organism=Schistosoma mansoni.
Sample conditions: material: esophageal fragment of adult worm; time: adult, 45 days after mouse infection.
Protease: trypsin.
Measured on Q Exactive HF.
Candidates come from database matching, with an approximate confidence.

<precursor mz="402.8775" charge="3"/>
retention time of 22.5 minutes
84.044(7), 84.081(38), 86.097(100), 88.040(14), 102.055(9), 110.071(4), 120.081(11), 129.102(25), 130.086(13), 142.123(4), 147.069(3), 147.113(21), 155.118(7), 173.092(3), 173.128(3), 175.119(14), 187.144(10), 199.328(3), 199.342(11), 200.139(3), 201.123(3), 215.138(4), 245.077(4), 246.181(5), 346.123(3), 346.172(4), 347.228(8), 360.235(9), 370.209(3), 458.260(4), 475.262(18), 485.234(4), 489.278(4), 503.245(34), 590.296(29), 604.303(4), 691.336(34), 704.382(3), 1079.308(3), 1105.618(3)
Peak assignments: 147.11 y1; 246.18 y2; 347.23 y3; 704.38 y6; 200.14 b2; 503.25 b5; 129.10 y1-H2O; 130.09 y1-NH3; 458.26 y4-H2O; 370.21 b4-H2O; 485.23 b5-H2O; 173.09 internal AT; 173.13 internal TV-CO; 201.12 internal TV; 245.08 internal DE; 346.12 internal DET; 84.04 Imm-E-H2O; 84.08 Imm-K-NH3; 86.10 Imm-L/I; 88.04 Imm-D; 102.06 Imm-E
Best hit: KATSDLDETVK
Confidence: very high, 99%
Next best: none
Elemental formula: C50H87N13O21 | Monoisotopic mass: 1205.6139 Da | Explained intensity: 63% | Backbone bonds with an ion: 5 of 10 | Source protein: LTD domain-containing protein (A0A5K4FB57) | Taxon: Schistosoma mansoni | Neutral mass: 1205.611 Da | Residues whose order the peaks leave open: K1-A2, T3-D5, L6-E8